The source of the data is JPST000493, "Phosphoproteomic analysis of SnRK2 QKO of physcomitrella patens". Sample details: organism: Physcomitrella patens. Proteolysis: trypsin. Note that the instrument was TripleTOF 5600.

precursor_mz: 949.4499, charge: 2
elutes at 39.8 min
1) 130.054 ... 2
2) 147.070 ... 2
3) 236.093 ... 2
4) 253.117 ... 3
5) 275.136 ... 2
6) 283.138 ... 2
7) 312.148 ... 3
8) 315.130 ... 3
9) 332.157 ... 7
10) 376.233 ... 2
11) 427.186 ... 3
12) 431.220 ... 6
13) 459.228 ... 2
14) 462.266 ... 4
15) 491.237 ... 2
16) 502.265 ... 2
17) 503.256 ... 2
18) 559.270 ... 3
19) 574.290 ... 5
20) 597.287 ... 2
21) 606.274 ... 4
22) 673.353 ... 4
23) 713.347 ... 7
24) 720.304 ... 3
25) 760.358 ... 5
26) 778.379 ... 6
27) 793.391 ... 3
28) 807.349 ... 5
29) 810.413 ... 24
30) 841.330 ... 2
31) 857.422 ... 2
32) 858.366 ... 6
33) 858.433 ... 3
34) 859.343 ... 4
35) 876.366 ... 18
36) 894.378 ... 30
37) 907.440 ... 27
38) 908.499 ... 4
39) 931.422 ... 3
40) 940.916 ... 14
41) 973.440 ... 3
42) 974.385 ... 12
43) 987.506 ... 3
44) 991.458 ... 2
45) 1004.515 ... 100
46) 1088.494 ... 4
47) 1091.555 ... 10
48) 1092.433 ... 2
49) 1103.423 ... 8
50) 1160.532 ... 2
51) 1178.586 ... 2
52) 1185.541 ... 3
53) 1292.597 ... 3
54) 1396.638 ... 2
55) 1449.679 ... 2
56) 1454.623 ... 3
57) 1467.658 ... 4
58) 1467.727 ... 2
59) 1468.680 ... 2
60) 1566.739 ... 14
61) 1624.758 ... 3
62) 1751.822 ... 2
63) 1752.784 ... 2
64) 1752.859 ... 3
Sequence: DLTFENSSPPPPGGAVGQQ - almost certain
Calculated mass: 1896.8854 Da
Precursor error: -0.1 ppm
Bond coverage: 11 of 18
Neutral mass: 1896.885 Da
Marked peaks: {"y2": 275.136, "y3": 332.157, "y4": 431.220, "y5": 502.265, "y8": 713.347, "y9": 810.413, "y11": 1004.515, "y12": 1091.555, "y13": 1178.586, "y14": 1292.597, "b5": 606.274, "b7": 807.349, "b8": 894.378, "b10": 1088.494, "b11": 1185.541, "b14": 1396.638, "b15": 1467.658, "b16": 1566.739, "b18": 1751.822, "y3-NH3": 315.130, "y9-NH3": 793.391, "y11-NH3": 987.506, "b4-H2O": 459.228, "b8-H2O": 876.366, "b9-H2O": 973.440, "b15-H2O": 1449.679, "internal PGGA": 283.138}